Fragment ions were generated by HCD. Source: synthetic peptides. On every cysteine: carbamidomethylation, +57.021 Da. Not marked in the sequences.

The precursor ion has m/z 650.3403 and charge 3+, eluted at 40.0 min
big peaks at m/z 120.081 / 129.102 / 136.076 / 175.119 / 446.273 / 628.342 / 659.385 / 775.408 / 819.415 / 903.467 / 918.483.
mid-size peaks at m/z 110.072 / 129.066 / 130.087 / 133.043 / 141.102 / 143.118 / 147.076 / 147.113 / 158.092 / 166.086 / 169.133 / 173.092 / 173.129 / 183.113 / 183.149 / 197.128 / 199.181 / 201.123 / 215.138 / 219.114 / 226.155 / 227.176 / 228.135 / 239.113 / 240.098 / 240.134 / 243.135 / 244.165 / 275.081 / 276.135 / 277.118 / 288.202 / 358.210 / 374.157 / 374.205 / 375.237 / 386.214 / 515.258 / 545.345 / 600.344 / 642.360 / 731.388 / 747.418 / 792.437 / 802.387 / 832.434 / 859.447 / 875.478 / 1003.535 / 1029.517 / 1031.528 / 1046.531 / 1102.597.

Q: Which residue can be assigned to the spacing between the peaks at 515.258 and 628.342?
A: The separation is 113.084, consistent with leucine or isoleucine (L/I) at residue mass 113.084.

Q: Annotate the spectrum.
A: 175.119 y1+ +R; 288.202 y2+ +I; 375.237 y3+ +S; 446.273 y4+ +A; 545.345 y5+ +V; 659.385 y6+ +N; 819.415 y7+ +C; 918.483 y8+ +V; 173.092 b2+ +AT; 386.214 b4+ +GR; 515.258 b5+ +E; 628.342 b6+ +L; 775.408 b7+ +F; 903.467 b8+ +Q; 1031.528 b9+ +Q; 158.092 y1-NH3+; 358.210 y3-NH3+; 642.360 y6-NH3+; 802.387 y7-NH3+; 1029.517 y9-NH3+; 600.344 a6+; 747.418 a7+; 875.478 a8+; 1003.535 a9+; 173.129 int SI-CO; 183.113 int SI-H2O; 201.123 int SI; 215.138 int EL-CO; 228.135 int QV; 243.135 int EL; 275.081 int CN; 276.135 int FQ; 120.081 immonium F; 133.043 immonium C(cam)

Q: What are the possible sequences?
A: ATGRELFQQVCNVASIR 99%

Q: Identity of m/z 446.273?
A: The signal at m/z 446.273 corresponds to y4+, namely the last 4 residues (ASIR), charge 1+.

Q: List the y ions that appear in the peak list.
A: y1, y2, y3, y4, y5, y6, y7 and y8.

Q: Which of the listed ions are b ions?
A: b2, b4, b5, b6, b7, b8 and b9.